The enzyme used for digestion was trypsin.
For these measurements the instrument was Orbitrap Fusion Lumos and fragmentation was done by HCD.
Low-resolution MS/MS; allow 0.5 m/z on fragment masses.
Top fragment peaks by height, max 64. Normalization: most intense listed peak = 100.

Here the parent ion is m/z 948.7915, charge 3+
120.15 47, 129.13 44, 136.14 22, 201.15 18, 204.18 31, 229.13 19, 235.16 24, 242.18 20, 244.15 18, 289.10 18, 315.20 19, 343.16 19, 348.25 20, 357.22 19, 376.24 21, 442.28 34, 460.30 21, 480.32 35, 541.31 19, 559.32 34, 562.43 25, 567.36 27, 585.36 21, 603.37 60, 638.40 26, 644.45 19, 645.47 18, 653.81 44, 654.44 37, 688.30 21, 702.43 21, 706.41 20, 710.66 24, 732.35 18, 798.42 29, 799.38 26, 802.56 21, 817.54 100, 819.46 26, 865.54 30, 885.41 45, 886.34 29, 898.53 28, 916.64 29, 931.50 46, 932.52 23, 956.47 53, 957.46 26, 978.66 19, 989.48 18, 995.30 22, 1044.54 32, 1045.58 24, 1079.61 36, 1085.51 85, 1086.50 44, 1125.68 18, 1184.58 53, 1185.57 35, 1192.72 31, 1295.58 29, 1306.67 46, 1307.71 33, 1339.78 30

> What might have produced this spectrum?
STEGLDKAELFDLLQVEASC[Carbamidomethyl]ASFEGK
Reliability: 0.99
Close rivals: nothing close

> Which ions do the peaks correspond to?
120.15: F immonium
129.13: y1-18
204.18: y2
315.20: y3-18
357.22: b4-18
460.30: a5
480.32: y4
567.36: y5
585.36: b6-18
603.37: b6
638.40: y6
653.81: b12^2
710.66: b13^2
798.42: y7
802.56: b8
885.41: y8
886.34: y8 M+1
931.50: b9
932.52: b9 M+1
956.47: y9
1044.54: b10
1045.58: b10 M+1
1085.51: y10
1086.50: y10 M+1
1184.58: y11
1185.57: y11 M+1
1295.58: y12-17
1306.67: b12
1307.71: b12 M+1